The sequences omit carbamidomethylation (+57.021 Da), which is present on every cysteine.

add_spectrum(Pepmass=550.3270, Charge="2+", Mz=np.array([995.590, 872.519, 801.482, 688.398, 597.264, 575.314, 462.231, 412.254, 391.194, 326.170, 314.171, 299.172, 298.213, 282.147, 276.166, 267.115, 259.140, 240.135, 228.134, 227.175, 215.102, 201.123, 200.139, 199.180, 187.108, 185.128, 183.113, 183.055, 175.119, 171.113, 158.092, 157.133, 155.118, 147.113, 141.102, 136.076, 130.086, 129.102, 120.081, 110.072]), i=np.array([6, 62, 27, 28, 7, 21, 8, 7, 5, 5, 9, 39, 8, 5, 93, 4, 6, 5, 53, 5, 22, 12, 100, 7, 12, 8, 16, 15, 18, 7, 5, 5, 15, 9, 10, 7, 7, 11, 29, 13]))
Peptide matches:
* NIALIIADTR: 99%
Modified residues: none | Elemental formula: C48H86N14O15 | Precursor error: -0.2 ppm | Share of listed intensity explained: 70% | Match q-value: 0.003 | Cleavage: one end was not made by the enzyme | Order taken from the database: N1-I2
Interpreted peaks: a2 (200.139), y2 (276.166), y8 (872.519), b2 (228.134), b3 (299.172), y6 (688.398), y7 (801.482), y5 (575.314), y1 (175.119), IAL internal (298.213), IA internal (185.128), y4 (462.231), b4 (412.254), LI-CO internal (199.180), y2-NH3 (259.140), IA-CO internal (157.133), LI internal (227.175), y3 (391.194), b3-NH3 (282.147), y1-NH3 (158.092)

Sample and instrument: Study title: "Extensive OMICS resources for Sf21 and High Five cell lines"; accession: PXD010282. The study's record names Spodoptera frugiperda and Trichoplusia ni. Recorded for this sample: strain: Sf21; material: cells; extract: tryptic peptides, high pH reversed-phase prefractionated; method: MaxQuant Andromeda peak list, HCD FTMS. Proteolysis was carried out with trypsin. Processing: isotope clusters collapsed and converted to charge 1; other peaks left as measured.